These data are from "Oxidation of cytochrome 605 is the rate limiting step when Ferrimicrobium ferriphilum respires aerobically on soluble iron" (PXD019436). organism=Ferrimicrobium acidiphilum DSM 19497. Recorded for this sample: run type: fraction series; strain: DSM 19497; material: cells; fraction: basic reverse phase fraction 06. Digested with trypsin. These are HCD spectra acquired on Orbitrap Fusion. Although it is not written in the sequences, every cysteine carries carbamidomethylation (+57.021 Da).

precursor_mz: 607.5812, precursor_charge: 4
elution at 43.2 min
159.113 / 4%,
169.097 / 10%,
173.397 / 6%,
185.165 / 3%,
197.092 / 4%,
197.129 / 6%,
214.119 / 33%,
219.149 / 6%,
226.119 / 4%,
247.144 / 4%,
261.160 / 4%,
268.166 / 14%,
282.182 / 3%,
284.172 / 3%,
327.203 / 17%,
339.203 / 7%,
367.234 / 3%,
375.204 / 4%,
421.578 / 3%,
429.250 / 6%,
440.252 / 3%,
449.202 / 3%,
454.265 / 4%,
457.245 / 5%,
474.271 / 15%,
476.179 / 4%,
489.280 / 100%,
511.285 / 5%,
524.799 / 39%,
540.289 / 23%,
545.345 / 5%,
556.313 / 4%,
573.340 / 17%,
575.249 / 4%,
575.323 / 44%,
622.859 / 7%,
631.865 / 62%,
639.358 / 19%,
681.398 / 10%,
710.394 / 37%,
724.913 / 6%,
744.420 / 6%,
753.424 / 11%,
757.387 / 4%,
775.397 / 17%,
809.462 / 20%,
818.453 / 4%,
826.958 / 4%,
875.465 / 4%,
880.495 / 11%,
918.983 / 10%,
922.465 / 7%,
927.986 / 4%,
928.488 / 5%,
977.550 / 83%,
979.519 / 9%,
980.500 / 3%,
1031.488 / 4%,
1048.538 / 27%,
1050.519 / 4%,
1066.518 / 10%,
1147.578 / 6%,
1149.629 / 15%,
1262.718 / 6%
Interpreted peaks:
284.172,y2+ +HK
540.289,y5+ +GQA
639.358,y6+ +V
710.394,y7+ +A
809.462,y8+ +V
880.495,y9+ +A
977.550,y10+ +P
489.280,y10++
524.799,y11++ +A
1149.629,y12+ +T
575.323,y12++
1262.718,y13+ +L
631.865,y13++
421.578,y13+++
681.398,y14++ +V
724.913,y15++ +S
753.424,y16++ +G
826.958,y17++ +F
927.986,y19++ +SD
214.119,b2+ +VN
327.203,b3+ +I
474.271,b4+ +F
573.340,b5+ +V
775.397,b7+ +SD
922.465,b8+ +F
1066.518,b10+ +GS
622.859,y13-H2O++
744.420,y16-H2O++
818.453,y17-NH3++
875.465,y18-H2O++
918.983,y19-H2O++
197.092,b2-NH3+
457.245,b4-NH3+
556.313,b5-NH3+
757.387,b7-H2O+
1147.578,b11-H2O+
545.345,a5+
169.097,internal AP
219.149,internal FV-CO
247.144,internal FV
261.160,internal IF
268.166,internal PAV
339.203,internal APAV
375.204,internal NIF
449.202,internal FVSD
928.488,y19++ 13C
Ranked matches: {"VNIFVSDFGSVLTAPAVAVGQAHK": "almost certain, 99%"}
Monoisotopic mass: 2426.2958 Da; Precursor error: -0.0 ppm; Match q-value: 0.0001; Precursor neutral mass: 2426.296 Da